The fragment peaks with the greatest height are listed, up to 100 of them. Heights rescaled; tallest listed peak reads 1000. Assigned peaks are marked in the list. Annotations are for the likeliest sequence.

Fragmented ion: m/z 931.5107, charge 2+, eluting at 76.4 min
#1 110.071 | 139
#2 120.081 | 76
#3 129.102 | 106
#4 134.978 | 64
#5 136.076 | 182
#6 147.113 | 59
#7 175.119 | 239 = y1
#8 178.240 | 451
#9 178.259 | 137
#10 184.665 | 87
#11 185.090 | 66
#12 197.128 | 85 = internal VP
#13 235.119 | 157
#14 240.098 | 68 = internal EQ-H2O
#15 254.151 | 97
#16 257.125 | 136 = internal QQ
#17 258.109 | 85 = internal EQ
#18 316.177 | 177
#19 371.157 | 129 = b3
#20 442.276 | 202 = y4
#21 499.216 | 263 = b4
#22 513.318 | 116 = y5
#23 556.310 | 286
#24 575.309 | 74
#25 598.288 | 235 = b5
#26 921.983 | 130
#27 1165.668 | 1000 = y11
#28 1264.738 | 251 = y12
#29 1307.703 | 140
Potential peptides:
#1 (+42.01)-AEQQVVPSQQLVAPVAR (strong, 90%)
Modifications: acetylation on the N-terminus
Chemical formula: C81H136N24O26
Calculated mass: 1861.0058 Da
Precursor mass error: +0.6 ppm
Matched intensity: 54%
Protein's organism: Moorella thermoacetica
Stretches of unproven order: A1-Q3, P7-V12, P14-A16

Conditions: The sample derives from Moorella thermoacetica ATCC 39073. Cleavage enzyme: trypsin. Instrument used: Orbitrap Fusion Lumos. Fragmentation used: HCD.